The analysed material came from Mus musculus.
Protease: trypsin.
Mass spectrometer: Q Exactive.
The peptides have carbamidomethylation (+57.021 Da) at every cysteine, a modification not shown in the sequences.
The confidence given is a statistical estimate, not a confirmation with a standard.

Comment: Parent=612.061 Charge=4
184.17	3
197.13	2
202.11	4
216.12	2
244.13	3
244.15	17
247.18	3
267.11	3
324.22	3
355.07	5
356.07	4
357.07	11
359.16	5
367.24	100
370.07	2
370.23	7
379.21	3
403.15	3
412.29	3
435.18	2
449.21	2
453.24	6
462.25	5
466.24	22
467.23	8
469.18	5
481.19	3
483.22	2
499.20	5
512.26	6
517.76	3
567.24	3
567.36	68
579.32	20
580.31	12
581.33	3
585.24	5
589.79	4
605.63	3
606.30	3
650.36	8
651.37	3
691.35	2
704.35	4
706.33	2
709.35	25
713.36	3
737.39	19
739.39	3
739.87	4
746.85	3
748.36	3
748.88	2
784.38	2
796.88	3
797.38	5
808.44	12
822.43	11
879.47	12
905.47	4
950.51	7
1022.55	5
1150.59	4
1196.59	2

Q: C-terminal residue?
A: Residue: arginine (R).

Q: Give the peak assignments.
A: 709.35 = b6 | 466.24 = y4 | 579.32 = y5 | 737.39 = y7 | 808.44 = y8 | 879.47 = y9 | 580.31 = b5 | 822.43 = b7 | 650.36 = y6 | 467.23 = b4 | 950.51 = y10 | 453.24 = b8-H2O^2+ | 462.25 = b8^2+ | 905.47 = b8-H2O | 589.79 = b11-H2O^2+ | 1150.59 = y12 | 517.76 = b9-H2O^2+ | 748.36 = b14^2+ | 244.13 = internal SGV | 267.11 = b2 | 379.21 = y3 | 1196.59 = b11 | 449.21 = b4-H2O | 691.35 = b6-H2O

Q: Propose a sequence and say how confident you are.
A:
1. HETVLELTESGVEAAAASAISFGR (very strong)

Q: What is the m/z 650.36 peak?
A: It is y6 at m/z 650.36: the last 6 residues (AISFGR), charge 1+.

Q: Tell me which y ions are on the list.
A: y3, y4, y5, y6, y7, y8, y9, y10 and y12.

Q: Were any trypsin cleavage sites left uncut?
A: No missed sites.